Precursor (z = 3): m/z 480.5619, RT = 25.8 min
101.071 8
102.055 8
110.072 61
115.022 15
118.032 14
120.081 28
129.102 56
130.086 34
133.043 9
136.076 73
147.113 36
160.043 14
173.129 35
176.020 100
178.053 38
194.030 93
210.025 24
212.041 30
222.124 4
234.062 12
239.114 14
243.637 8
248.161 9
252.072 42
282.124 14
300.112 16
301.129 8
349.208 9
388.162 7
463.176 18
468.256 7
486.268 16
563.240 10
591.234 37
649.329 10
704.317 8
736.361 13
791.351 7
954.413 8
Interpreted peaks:
147.113: y(1)+ +K
248.161: y(2)+ +T
349.208: y(3)+ +T
486.268: y(4)+ +H
243.637: y(4)++
649.329: y(5)+ +Y
736.361: y(6)+ +S
300.112: b(2)+ +C[Pyro-carbamidomethyl]R
463.176: b(3)+ +Y
591.234: b(4)+ +Q
704.317: b(5)+ +L
791.351: b(6)+ +S
954.413: b(7)+ +Y
129.102: y(1)-H2O+
130.086: y(1)-NH3+
468.256: y(4)-H2O+
563.240: a(4)+
388.162: internal-SYH
101.071: imm. Q
110.072: imm. H
136.076: imm. Y
Candidate sequences:
* C[Pyro-carbamidomethyl]RYQLSYHTTK	75%
Neutral mass: 1438.664 Da

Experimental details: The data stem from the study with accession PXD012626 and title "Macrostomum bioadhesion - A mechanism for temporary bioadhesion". Species sampled: Macrostomum lignano. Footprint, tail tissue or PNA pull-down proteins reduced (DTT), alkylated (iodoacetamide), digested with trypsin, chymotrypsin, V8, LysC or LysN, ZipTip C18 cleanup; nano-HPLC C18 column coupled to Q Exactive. The sample: strain: DV1; material: adhesive footprints. enzyme=trypsin. The peptide ions were fragmented by HCD; the mass spectrometer was Q Exactive.